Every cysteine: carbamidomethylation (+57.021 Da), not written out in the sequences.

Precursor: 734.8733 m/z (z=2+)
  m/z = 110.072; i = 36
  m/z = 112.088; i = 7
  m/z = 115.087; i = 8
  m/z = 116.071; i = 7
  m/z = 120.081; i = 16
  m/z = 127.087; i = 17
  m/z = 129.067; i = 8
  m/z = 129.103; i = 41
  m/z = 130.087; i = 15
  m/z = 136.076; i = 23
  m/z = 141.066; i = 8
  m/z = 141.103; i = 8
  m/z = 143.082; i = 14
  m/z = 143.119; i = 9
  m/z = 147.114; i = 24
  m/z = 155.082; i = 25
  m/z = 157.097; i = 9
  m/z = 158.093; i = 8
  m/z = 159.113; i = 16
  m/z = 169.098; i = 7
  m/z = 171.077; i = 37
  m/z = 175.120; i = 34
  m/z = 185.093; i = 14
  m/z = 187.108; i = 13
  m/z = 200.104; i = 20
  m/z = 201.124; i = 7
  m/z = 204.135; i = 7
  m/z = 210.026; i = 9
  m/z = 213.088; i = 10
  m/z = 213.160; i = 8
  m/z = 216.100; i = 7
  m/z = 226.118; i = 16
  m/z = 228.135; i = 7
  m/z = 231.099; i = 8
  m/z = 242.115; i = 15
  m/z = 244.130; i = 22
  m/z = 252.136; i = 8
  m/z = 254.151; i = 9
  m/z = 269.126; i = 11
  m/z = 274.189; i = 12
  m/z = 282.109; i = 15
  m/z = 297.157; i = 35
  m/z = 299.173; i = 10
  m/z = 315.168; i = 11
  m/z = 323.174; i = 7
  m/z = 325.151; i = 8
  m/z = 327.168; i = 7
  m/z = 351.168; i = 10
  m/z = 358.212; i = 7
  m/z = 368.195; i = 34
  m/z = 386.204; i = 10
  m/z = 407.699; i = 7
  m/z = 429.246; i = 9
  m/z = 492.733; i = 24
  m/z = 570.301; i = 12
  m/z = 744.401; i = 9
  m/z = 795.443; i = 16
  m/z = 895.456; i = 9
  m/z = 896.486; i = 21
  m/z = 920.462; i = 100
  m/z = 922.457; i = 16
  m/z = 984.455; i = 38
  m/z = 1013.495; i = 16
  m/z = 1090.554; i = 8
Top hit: SVGAAVP(ox)GPM(ox)GPSGPR
Match confidence: 60%
Could also be: SVGAAVP(ox)GP(ox)MGPSGPR (prob. 10%); something unlisted (prob. 30%)
These differ only in where the modification sits.
Neutral mass: 1467.732 Da
Explained peaks (top candidate): {"112.088": "imm(R-NH3)", "158.093": "y1-NH3", "159.113": "a2", "169.098": "b2-H2O", "175.120": "y1", "187.108": "b2", "200.104": "int GAA", "226.118": "b3-H2O", "228.135": "int VGA", "242.115": "int GPS", "244.130": "b3", "297.157": "b4-H2O", "299.173": "int VGAA", "315.168": "b4", "358.212": "a5", "368.195": "b5-H2O", "386.204": "b5", "407.699": "y8++", "492.733": "y10++", "570.301": "y6", "920.462": "y10-CH4SO", "984.455": "y10"}

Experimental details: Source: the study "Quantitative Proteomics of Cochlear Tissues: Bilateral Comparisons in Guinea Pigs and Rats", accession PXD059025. Organisms in this study: Rattus norvegicus and Cavia porcellus. Sample conditions: run type: fraction series; material: cochlea (whole tissue); health: healthy; extract: SDS-PAGE in-gel trypsin digest; fraction: gel slice 2. Protein digestion was performed with trypsin. The peptide ions were fragmented by HCD; the mass spectrometer was Q Exactive.